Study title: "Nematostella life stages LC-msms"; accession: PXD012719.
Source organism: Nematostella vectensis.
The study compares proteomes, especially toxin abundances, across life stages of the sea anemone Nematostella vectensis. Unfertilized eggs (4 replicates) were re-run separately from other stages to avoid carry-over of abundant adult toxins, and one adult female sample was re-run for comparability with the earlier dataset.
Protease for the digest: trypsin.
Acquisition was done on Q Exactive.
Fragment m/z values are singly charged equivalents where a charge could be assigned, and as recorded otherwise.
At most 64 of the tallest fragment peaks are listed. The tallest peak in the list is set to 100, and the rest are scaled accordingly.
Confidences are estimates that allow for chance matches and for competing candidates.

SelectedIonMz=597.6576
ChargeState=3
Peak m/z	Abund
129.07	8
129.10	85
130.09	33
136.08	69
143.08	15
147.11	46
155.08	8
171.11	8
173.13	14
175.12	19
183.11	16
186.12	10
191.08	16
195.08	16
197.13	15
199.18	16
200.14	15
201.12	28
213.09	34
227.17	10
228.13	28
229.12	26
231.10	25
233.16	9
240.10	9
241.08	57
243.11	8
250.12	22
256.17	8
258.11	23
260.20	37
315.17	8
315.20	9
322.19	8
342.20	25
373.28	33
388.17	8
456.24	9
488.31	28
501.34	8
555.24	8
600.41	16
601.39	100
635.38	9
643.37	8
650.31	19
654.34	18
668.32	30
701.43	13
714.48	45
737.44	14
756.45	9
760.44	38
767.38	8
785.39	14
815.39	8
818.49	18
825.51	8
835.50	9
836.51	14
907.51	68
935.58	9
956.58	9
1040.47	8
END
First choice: QVLDPTMVFC[+57.0215]VQILK
Reliability: confident
Other contenders: none in contention
PTMs: carbamidomethylation on C10 | Chemical formula: C81H135N19O22S2 | Calculated mass: 1789.9470 Da | Bonds covered: 11 of 14 | Protein match: Importin N-terminal domain-containing protein (NEMVEDRAFT_v1g177781, A7RH01) | Order not fixed by the main ion series: Q1-V2, L3-D4, P5-T6
Fragment annotation:
| m/z | ion |
|---|---|
| 129.10 | y1-H2O |
| 907.51 | y7 |
| 147.11 | y1 |
| 760.44 | y6 |
| 260.20 | y2 |
| 130.09 | y1-NH3 |
| 373.28 | y3 |
| 228.13 | b2 |
| 654.34 | b6 |
| 600.41 | y5 |
| 200.14 | a2 |
| 785.39 | b7 |
| 456.24 | b4 |
| 767.38 | b7-H2O |
| 501.34 | y4 |
| 388.17 | int(C[+57.0215]VQ) |